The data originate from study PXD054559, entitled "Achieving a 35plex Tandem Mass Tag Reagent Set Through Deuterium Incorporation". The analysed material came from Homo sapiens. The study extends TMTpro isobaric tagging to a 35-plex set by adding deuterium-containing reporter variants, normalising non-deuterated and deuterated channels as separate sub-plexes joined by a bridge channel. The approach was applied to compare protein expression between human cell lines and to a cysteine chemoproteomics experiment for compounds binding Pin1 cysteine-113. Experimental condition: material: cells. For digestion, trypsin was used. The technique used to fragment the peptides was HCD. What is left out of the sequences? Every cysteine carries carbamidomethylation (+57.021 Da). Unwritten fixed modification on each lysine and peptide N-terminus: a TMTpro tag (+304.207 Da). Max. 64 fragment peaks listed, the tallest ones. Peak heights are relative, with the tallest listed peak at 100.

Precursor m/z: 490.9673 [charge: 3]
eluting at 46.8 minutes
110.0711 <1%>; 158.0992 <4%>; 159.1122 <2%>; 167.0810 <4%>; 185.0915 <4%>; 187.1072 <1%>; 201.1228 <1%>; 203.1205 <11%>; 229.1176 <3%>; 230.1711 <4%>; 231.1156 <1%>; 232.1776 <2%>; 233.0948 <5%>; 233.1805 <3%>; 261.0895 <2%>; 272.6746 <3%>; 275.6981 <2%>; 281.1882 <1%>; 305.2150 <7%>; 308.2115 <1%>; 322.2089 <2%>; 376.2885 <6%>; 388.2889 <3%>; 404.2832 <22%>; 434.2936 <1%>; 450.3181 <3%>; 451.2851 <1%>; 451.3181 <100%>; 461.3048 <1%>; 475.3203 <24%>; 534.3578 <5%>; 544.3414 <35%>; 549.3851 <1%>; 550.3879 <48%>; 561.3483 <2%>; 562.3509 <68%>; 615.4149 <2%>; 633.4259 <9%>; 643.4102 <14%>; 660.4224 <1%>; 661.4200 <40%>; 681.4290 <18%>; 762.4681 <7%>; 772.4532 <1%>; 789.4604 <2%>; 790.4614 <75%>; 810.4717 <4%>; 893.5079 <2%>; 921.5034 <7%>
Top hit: VASVEMVK 0.99
Modifications: only the fixed ones; Cleavages seen: 7 of 7; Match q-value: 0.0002; Observed mass: 1469.880 Da
Fragment ions: 159.1122 is internal SV-CO | 187.1072 is internal SV | 201.1228 is internal VE-CO | 203.1205 is internal MV-CO | 229.1176 is internal VE | 231.1156 is internal MV | 233.0948 is internal EM-CO | 261.0895 is internal EM | 275.6981 is y2 2+ | 305.2150 is cleaved tag | 376.2885 is a1 | 404.2832 is b1 | 434.2936 is y1-NH3 | 451.3181 is y1 | 475.3203 is b2 | 534.3578 is a3 | 544.3414 is b3-H2O | 550.3879 is y2 | 562.3509 is b3 | 633.4259 is a4 | 643.4102 is b4-H2O | 661.4200 is b4 | 681.4290 is y3 | 762.4681 is a5 | 772.4532 is b5-H2O | 790.4614 is b5 | 810.4717 is y4 | 893.5079 is a6 | 921.5034 is b6